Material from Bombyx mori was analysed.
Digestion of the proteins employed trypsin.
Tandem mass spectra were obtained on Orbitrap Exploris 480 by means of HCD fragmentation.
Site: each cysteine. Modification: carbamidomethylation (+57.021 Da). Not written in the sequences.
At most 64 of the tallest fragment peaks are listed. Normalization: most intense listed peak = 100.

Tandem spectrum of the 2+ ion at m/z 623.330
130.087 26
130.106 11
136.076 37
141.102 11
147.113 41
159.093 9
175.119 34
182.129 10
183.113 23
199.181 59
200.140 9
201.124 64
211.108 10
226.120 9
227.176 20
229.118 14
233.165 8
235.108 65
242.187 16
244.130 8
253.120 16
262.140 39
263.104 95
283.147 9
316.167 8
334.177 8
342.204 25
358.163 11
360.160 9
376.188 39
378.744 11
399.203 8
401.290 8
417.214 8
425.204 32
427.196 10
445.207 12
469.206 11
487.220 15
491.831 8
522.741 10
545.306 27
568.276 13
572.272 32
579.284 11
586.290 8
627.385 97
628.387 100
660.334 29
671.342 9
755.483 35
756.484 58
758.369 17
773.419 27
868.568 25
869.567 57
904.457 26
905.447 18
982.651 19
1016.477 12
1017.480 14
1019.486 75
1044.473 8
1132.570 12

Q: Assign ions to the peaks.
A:
- y1, 175.12
- a2, 199.18
- b2, 227.18
- b3, 342.20
- internal-LDM, 360.16
- y4, 545.31
- y5, 660.33
- y6, 773.42
- y7, 904.46
- y8, 1019.49
- y9, 1132.57

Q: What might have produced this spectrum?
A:
* LLDMLDIQER [almost certain, 99%]

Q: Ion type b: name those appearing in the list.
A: b2 and b3.

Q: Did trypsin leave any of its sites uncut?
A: None present.